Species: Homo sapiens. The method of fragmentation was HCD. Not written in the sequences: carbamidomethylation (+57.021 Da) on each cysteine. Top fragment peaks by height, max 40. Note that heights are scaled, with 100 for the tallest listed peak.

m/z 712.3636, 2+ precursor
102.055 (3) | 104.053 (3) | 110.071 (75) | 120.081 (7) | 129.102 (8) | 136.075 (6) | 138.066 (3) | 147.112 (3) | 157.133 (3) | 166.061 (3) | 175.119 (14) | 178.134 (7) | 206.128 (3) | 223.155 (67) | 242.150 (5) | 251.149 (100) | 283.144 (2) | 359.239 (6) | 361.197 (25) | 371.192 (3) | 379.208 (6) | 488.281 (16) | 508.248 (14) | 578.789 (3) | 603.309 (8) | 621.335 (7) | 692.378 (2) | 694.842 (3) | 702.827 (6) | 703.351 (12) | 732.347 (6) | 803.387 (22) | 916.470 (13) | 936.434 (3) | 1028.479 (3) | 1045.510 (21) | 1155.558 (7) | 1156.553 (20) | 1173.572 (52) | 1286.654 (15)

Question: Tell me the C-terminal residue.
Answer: Arginine, symbol R.

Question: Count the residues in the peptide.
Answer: Residue count: 12.

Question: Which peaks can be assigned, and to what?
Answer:
y1: 175.119
y3: 359.239
y4: 488.281
y5: 603.309
y6: 732.347
y7: 803.387
y8: 916.470
y9: 1045.510
y10: 1173.572
y11: 1286.654
b2: 251.149
b3: 379.208
b4: 508.248
b5: 621.335
b6: 692.378
b8: 936.434
y9-NH3: 1028.479
y10-H2O: 1155.558
y10-NH3: 1156.553
b3-H2O: 361.197
a2: 223.155
p-H2O²⁺: 703.351
int LQ: 242.150
int LQE: 371.192
E immonium: 102.055
H immonium: 110.071

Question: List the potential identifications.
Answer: {"HLQEIAEDELAR": "99%"}